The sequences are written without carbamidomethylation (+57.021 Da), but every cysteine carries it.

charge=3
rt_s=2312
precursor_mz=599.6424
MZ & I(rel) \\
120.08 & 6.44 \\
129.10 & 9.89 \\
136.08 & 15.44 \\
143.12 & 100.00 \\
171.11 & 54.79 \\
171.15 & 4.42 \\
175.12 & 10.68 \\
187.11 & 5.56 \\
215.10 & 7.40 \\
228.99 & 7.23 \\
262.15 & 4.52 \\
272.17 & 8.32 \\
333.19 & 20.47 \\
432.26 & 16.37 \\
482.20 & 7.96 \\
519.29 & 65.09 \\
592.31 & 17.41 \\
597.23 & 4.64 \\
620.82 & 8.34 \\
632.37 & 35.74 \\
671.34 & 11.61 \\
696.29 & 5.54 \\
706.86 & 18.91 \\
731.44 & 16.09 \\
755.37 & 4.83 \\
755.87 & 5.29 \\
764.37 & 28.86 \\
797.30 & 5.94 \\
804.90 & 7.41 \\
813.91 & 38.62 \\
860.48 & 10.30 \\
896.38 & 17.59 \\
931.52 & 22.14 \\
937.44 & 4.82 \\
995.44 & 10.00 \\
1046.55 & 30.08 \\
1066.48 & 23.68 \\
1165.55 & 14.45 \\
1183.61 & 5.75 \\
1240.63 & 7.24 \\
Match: AVVDATGHDAEVISVASR
Confidence: firm, 99%
Calculated mass: 1795.9064 Da
Intensity explained: 85%
Cleavages seen: 16 of 17
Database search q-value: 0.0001
Fragment ions: a2 = 143.12 | b2 = 171.11 | y1 = 175.12 | internal-SV = 187.11 | internal-VD = 215.10 | y2 = 262.15 | y3 = 333.19 | y4 = 432.26 | y5 = 519.29 | y11(2+) = 592.31 | y12(2+) = 620.82 | y6 = 632.37 | y13(2+) = 671.34 | y14(2+) = 706.86 | y7 = 731.44 | y15-H2O(2+) = 755.37 | y15-NH3(2+) = 755.87 | y15(2+) = 764.37 | y16-H2O(2+) = 804.90 | y16(2+) = 813.91 | y8 = 860.48 | y9 = 931.52 | b10 = 937.44 | y10 = 1046.55 | b11 = 1066.48 | b12 = 1165.55 | y11 = 1183.61 | y12 = 1240.63

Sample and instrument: Sample conditions: organism: Metallosphaera javensis; material: whole cells; treatment: none (host monoculture). Proteolysis: trypsin. The peptide ions were fragmented by HCD; the mass spectrometer was Orbitrap Exploris 480.